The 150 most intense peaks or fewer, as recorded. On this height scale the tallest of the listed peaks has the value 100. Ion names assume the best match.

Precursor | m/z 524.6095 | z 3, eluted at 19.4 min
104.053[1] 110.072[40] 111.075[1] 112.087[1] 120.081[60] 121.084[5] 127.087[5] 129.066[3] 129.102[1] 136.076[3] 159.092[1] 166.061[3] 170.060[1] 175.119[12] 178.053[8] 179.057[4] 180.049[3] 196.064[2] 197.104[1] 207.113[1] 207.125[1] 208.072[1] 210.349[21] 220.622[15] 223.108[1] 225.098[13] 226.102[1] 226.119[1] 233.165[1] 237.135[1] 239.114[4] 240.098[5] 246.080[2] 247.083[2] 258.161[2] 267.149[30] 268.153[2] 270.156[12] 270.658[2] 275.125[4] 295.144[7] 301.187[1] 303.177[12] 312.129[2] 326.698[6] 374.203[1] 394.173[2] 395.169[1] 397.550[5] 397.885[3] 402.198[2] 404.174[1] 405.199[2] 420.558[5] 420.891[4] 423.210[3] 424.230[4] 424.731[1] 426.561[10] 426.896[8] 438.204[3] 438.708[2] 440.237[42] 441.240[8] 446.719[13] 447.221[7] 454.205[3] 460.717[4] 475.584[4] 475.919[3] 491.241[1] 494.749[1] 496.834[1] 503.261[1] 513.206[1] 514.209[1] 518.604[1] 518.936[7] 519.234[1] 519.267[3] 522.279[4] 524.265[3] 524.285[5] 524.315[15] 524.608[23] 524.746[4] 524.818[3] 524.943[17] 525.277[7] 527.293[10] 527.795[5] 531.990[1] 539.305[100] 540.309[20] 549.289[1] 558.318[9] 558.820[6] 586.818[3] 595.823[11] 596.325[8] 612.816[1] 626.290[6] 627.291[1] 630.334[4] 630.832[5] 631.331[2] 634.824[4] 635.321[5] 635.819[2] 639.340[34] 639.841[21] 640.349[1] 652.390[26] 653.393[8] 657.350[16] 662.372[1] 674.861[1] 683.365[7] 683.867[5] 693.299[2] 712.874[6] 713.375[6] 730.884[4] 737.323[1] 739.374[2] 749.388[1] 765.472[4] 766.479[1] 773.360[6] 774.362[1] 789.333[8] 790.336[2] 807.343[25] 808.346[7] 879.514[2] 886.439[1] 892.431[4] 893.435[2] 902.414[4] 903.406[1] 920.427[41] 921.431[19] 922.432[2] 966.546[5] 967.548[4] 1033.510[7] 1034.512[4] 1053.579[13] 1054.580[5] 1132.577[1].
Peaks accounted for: 175.119 (y1), 303.177 (y2), 440.237 (y3), 220.622 (y3++), 539.305 (y4), 270.156 (y4++), 652.390 (y5), 326.698 (y5++), 765.472 (y6), 879.514 (y7), 966.546 (y8), 1053.579 (y9), 527.293 (y9++), 595.823 (y10++), 397.550 (y10+++), 639.340 (y11++), 426.561 (y11+++), 712.874 (y12++), 475.584 (y12+++), 295.144 (b2), 519.234 (b4), 693.299 (b6), 807.343 (b7), 404.174 (b7++), 920.427 (b8), 460.717 (b8++), 1033.510 (b9), 1132.577 (b10), 635.321 (b11++), 423.210 (y3-NH3), 522.279 (y4-NH3), 586.818 (y10-H2O++), 630.334 (y11-H2O++), 630.832 (y11-NH3++), 789.333 (b7-H2O), 395.169 (b7-H2O++), 902.414 (b8-H2O), 903.406 (b8-NH3), 267.149 (a2), 491.241 (a4), 892.431 (a8), 518.604 (prec-H2O+++), 518.936 (prec-NH3+++), 524.608 (prec+++), 197.104 (int(SH-CO)), 225.098 (int(SH)), 237.135 (int(VH)), 312.129 (int(SHS)), 402.198 (int(SSNL)), 110.072 (imm(H)), 112.087 (imm(R-NH3)), 120.081 (imm(F)), 111.075 (imm(H) isotope), 121.084 (imm(F) isotope), 226.102 (int(SH) isotope), 268.153 (a2 isotope), 270.658 (y4++ isotope), 397.885 (y10+++ isotope), 426.896 (y11+++ isotope), 441.240 (y3 isotope), 475.919 (y12+++ isotope), 519.267 (prec-NH3+++ isotope), 524.943 (prec+++ isotope), 525.277 (prec+++ 2nd isotope), 527.795 (y9++ isotope), 540.309 (y4 isotope), 596.325 (y10++ isotope), 631.331 (y11-NH3++ isotope), 635.819 (b11++ isotope), 639.841 (y11++ isotope), 653.393 (y5 isotope), 713.375 (y12++ isotope), 766.479 (y6 isotope), 790.336 (b7-H2O isotope), 808.346 (b7 isotope), 893.435 (a8 isotope), 921.431 (b8 isotope), 922.432 (b8 2nd isotope), 967.548 (y8 isotope), 1034.512 (b9 isotope), 1054.580 (y9 isotope)
Shortlist:
  FFSHSSNLIVHQR (prob. 0.99)
Calculated mass: 1570.8005 Da
Mass error: +3.9 ppm
Share of listed intensity explained: 77%
Backbone bonds with an ion: 12 of 12
Protein match: Zinc finger protein 304 (ZNF304, Q9HCX3)
Precursor neutral mass: 1570.807 Da
Order taken from the database: none

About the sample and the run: The sample derives from Homo sapiens. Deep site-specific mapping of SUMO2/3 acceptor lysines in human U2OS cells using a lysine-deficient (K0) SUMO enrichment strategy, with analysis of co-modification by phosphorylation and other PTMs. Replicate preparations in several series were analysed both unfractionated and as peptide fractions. The peptides come from proteins digested with trypsin. Fragmentation technique: HCD.